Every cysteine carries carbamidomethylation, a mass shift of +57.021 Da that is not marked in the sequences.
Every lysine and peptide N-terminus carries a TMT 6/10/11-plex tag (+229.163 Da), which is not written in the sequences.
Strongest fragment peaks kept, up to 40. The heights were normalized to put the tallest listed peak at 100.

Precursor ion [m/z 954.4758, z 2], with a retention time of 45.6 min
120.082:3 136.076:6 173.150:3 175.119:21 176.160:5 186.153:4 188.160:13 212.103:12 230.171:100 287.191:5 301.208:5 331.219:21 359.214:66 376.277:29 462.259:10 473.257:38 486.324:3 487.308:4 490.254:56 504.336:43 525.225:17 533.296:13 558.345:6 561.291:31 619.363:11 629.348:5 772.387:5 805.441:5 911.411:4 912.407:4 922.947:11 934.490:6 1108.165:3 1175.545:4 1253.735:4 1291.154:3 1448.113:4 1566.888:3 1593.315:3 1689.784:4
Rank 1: EMAPNMAEWDQK - 99%
Modifications: only the fixed ones | Intensity explained: 70% | From protein: Isobutyryl-CoA dehydrogenase, mitochondrial (Acad8, Q9D7B6) | Position in protein: 57-68 | Precursor neutral mass: 1906.937 Da | Stretches of unproven order: P4-N5, M6-A7
Peaks accounted for: 376.28 is y1+, 504.34 is y2+, 619.36 is y3+, 805.44 is y4+, 934.49 is y5+, 359.21 is b1+, 490.25 is b2+, 561.29 is b3+, 772.39 is b5+, 486.32 is y2-H2O+, 487.31 is y2-NH3+, 331.22 is a1+, 462.26 is a2+, 533.30 is a3+, 212.10 is int(PN), 230.17 is intact tag

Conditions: Organism: Mus musculus. Sample conditions: strain: C57BL/6 background; material: tibialis anterior muscle; health: mixed: healthy and Duchenne muscular dystrophy models; time: 80 weeks of age; multiplexed genotypes: wild type, mdx, mdx52 (3 mice each); fraction: IEF fraction 27. Proteolytic enzyme: trypsin. Acquired on Q Exactive with HCD.